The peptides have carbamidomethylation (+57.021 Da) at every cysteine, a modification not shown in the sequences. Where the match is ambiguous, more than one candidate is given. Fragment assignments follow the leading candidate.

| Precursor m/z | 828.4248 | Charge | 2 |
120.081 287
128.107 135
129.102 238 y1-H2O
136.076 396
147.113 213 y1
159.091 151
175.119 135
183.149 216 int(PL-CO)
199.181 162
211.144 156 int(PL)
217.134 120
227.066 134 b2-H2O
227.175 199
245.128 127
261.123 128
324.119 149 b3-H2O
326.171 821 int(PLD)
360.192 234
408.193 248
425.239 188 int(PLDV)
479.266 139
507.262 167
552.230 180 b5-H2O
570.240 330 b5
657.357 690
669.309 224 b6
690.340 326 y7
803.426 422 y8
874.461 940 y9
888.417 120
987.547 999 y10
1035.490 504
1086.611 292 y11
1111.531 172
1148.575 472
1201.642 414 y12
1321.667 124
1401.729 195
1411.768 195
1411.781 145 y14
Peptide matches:
1. [Acetyl]-DSPLDVIAINDTGGVK [55%]
2. another sequence or form [45%]
Measured neutral mass: 1654.835 Da

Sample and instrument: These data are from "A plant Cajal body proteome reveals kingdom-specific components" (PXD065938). The specimen is from Nicotiana benthamiana. Sample details: material: leaf nuclear fractions and isolated Cajal bodies; extract: fluorescence-activated sorted nuclei and particles, crosslink reversed; method: label-free, Orbitrap Exploris 480, top20 HCD; pooled peak list. The digesting enzyme was trypsin. The peak lists were processed by MaxQuant, which moves fragments of known charge to their 1+ m/z.